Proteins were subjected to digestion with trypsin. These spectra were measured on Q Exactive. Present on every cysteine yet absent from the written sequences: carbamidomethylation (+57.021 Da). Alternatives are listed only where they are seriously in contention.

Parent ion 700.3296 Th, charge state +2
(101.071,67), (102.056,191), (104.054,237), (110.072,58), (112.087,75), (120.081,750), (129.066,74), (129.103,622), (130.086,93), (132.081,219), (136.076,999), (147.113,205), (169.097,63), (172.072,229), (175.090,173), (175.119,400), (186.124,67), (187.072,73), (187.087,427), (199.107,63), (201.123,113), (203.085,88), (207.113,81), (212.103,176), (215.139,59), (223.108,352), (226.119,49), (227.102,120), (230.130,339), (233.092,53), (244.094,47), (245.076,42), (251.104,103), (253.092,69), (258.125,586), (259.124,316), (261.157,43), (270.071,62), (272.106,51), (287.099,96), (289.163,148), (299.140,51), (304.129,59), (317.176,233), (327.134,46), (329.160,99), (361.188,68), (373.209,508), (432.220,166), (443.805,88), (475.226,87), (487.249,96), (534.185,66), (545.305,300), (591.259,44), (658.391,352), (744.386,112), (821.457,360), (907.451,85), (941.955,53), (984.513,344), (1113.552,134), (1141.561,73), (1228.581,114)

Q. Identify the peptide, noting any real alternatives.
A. NGDEYYIIAGER
Estimated confidence: 0.99
Runners-up: none in contention

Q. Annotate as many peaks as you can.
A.
- imm(Y), 136.076
- y1+, 175.119
- y7+, 821.457
- y6+, 658.391
- y8+, 984.513
- y5+, 545.305
- b2+, 172.072
- imm(E), 102.056
- y4+, 432.220
- y9+, 1113.552
- y10+, 1228.581
- b3+, 287.099
- imm(R-NH3), 112.087
- y3+, 361.188
- b3-NH3+, 270.071

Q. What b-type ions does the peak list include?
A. b2 and b3.

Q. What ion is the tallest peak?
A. The peak at m/z 136.076 is imm(Y): the immonium ion of tyrosine.